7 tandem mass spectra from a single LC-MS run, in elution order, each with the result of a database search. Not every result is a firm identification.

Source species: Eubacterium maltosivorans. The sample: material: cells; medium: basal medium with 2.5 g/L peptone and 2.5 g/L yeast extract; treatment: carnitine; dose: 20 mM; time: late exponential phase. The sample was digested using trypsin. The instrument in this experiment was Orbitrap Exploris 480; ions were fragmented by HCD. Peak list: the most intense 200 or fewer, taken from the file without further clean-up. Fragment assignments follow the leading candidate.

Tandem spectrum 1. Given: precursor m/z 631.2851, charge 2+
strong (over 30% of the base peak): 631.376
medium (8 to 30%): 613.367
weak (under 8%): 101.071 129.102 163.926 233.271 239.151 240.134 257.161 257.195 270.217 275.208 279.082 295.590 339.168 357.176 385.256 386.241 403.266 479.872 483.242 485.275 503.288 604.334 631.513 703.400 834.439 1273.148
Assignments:
  485.28 b4
Matches: {"KNKNEGEAENE": "low"}

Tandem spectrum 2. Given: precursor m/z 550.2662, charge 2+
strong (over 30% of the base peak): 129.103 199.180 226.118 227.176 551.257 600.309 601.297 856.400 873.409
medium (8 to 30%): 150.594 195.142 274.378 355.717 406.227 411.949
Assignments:
  406.23 y4
  856.40 y8
  129.10 y1-H2O
  226.12 b3-H2O
Matches: {"GSVSAYETSAK": "low"}

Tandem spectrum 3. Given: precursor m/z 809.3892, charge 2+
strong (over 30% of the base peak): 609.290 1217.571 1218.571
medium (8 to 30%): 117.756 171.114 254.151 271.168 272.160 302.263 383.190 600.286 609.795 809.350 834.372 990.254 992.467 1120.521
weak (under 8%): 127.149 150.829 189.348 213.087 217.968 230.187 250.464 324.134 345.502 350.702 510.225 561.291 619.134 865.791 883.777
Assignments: -
Matches: none found

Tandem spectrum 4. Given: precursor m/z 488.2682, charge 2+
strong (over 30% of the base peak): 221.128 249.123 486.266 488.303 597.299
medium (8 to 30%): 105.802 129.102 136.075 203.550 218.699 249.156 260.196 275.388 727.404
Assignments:
  486.27 y4
  727.40 y6 +IQ
  249.12 b2 +TF
  129.10 y1-H2O
  597.30 y5-NH3
  221.13 a2
Matches: {"TFIQPNQK": "moderate"}

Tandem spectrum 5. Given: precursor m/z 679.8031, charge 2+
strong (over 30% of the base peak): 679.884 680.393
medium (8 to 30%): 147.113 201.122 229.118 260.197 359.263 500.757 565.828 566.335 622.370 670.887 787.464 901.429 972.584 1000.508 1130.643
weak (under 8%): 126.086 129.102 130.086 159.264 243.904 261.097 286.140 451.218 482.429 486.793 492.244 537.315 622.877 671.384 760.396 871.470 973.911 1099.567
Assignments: -
Matches: unknown
Part of the spectrum fits: DLGTGKSQNVVIK [z=2] - y1 147.11, b2 229.12, y2 260.20, b3 286.14, y3 359.26, y7 787.46, y9 972.58, b10 1000.51, b11 1099.57

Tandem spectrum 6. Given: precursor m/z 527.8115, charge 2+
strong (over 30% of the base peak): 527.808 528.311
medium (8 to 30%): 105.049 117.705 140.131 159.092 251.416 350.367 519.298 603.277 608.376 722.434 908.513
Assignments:
  608.38 b6
  722.43 b7 +N
  908.51 b8 +W
  519.30 precursor-NH3++
  527.81 precursor++
  159.09 imm(W)
  528.31 precursor++ iso1
Matches: {"RPIIAGNWK": "low"}

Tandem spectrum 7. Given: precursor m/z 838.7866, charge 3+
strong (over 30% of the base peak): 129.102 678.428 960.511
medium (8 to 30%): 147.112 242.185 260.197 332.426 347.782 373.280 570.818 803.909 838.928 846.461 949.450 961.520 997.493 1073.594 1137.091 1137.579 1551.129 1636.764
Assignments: -
Matches: no reliable match